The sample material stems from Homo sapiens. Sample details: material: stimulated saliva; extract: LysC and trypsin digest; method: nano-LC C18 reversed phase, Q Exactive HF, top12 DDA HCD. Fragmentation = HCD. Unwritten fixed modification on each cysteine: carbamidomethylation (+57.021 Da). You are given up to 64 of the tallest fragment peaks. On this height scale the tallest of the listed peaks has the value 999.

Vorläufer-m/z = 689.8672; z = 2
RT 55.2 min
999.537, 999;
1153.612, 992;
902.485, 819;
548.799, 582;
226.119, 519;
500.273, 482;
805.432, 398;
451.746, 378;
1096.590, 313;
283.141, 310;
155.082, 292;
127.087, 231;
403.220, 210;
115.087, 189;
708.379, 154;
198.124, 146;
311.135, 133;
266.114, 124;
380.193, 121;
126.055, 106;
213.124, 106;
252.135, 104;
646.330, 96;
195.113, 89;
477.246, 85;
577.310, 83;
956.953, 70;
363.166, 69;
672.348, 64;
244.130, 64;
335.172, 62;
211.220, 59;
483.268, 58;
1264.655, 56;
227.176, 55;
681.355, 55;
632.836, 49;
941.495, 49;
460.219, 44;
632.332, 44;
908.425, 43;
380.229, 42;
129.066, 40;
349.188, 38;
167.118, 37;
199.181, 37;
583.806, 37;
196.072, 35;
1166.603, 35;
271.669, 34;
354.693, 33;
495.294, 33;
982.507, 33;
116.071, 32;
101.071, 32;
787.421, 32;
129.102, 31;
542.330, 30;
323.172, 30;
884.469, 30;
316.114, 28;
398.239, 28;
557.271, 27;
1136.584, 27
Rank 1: PQGPPPPPQGGRPP - 0.99
Modifications: none
Formula: C62H95N19O17
Mass error: +3.3 ppm
Share of listed intensity explained: 85%
Bond coverage: 9 of 13
Source protein: Basic salivary proline-rich protein 4 (PRB4, P10163)
Protein positions: 287-300
Protein's organism: Homo sapiens
Observed mass: 1377.720 Da
Residues whose order the peaks leave open: P1-Q2, P8-Q9, G10-R12
Assigned peaks:
- y1 +P, 116.071
- y2 +P, 213.124
- y5 +GGR, 483.268
- y7 +PQ, 708.379
- y7 2+, 354.693
- y8 +P, 805.432
- y8 2+, 403.220
- y9 +P, 902.485
- y9 2+, 451.746
- y10 +P, 999.537
- y10 2+, 500.273
- y11 +P, 1096.590
- y11 2+, 548.799
- y12 +G, 1153.612
- y12 2+, 577.310
- b2 +PQ, 226.119
- b3 +G, 283.141
- b4 +P, 380.193
- b5 +P, 477.246
- b12, 1166.603
- b12 2+, 583.806
- b13 2+ +P, 632.332
- y2-H2O, 195.113
- y10-NH3, 982.507
- y12-NH3, 1136.584
- y13-NH3, 1264.655
- b3-NH3, 266.114
- b4-NH3, 363.166
- b5-NH3, 460.219
- b6-NH3, 557.271
- a2, 198.124
- precursor-NH3 2+, 681.355
- int. GP-CO, 127.087
- int. GP, 155.082
- int. GPP, 252.135
- int. PPQ, 323.172
- int. GPPP, 349.188
- immonium Q, 101.071
- b13 2+ isotope, 632.836